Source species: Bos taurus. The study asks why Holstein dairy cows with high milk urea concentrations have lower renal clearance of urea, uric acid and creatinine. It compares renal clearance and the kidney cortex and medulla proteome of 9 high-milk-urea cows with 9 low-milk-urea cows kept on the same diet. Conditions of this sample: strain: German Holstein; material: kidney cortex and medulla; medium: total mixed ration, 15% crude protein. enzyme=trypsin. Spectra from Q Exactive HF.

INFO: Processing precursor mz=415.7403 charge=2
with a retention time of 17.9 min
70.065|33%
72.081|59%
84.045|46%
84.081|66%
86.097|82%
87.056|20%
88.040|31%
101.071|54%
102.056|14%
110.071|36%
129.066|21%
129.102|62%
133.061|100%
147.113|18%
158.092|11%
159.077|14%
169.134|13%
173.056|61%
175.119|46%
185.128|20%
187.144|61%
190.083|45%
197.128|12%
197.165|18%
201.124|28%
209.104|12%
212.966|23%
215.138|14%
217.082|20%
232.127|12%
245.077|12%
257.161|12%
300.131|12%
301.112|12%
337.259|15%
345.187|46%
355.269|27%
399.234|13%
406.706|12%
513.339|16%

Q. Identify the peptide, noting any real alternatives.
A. KLLSAQGN
Confidence: 99%

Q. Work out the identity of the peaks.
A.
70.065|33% [?]
72.081|59% [?]
84.045|46% [Q-NH3 immonium]
84.081|66% [K-NH3 immonium]
86.097|82% [L/I immonium]
87.056|20% [N immonium]
88.040|31% [?]
101.071|54% [Q immonium]
102.056|14% [?]
110.071|36% [?]
129.066|21% [?]
129.102|62% [?]
133.061|100% [y1]
147.113|18% [?]
158.092|11% [?]
159.077|14% [?]
169.134|13% [?]
173.056|61% [y2-NH3]
175.119|46% [?]
185.128|20% [?]
187.144|61% [?]
190.083|45% [y2]
197.128|12% [?]
197.165|18% [?]
201.124|28% [?]
209.104|12% [?]
212.966|23% [?]
215.138|14% [?]
217.082|20% [?]
232.127|12% [?]
245.077|12% [?]
257.161|12% [?]
300.131|12% [y3-H2O]
301.112|12% [y3-NH3]
337.259|15% [b3-H2O]
345.187|46% [?]
355.269|27% [b3]
399.234|13% [?]
406.706|12% [?]
513.339|16% [b5]